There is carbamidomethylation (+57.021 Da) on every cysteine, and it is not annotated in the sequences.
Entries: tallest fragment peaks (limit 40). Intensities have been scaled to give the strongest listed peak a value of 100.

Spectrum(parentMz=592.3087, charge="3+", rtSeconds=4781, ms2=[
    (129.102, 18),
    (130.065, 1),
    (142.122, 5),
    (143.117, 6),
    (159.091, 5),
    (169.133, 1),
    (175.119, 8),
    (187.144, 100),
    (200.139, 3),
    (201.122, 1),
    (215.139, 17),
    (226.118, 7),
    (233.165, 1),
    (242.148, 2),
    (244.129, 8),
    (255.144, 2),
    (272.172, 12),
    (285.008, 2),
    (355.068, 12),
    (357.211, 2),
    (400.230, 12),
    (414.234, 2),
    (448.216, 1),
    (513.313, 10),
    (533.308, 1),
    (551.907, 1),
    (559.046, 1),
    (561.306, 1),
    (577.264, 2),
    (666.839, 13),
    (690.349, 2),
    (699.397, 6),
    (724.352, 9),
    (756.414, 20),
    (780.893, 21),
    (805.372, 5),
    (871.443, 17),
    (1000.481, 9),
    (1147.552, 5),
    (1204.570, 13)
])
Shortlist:
#1 TIIDKGFEN[+0.9840]GWIQPR (confidence 0.99)
PTMs: deamidation on N9; Chemical formula: C81H123N21O24; Calculated monoisotopic mass: 1773.9050 Da; Intensity explained: 82%; Bonds covered: 13 of 14; Species: Bacillus subtilis
Explained peaks:
175.119,y1 +R
272.172,y2 +P
400.230,y3 +Q
513.313,y4 +I
699.397,y5 +W
756.414,y6 +G
871.443,y7 +N[+0.9840]
1000.481,y8 +E
1147.552,y9 +F
1204.570,y10 +G
666.839,y11++ +K
724.352,y12++ +D
780.893,y13++ +I
215.139,b2 +TI
255.144,y2-NH3
187.144,a2
226.118,internal-QP
242.148,internal-IQ
244.129,internal-DK
357.211,internal-IDK
414.234,internal-IDKG
448.216,internal-DKGF
159.091,imm W

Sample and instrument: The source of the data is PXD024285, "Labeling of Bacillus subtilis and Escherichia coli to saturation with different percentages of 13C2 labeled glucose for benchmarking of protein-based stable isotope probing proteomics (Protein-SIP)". Organisms in this study: Escherichia coli and Bacillus subtilis subsp. subtilis 6051-HGW. The sample: strain: ATCC 6051; material: cells; medium: Bacillus minimal medium with glucose; treatment: glucose-2-13C labeling; dose: 0% 13C2 glucose (natural abundance). Protease used: trypsin. Precursors were fragmented using HCD; instrument: Q Exactive Plus.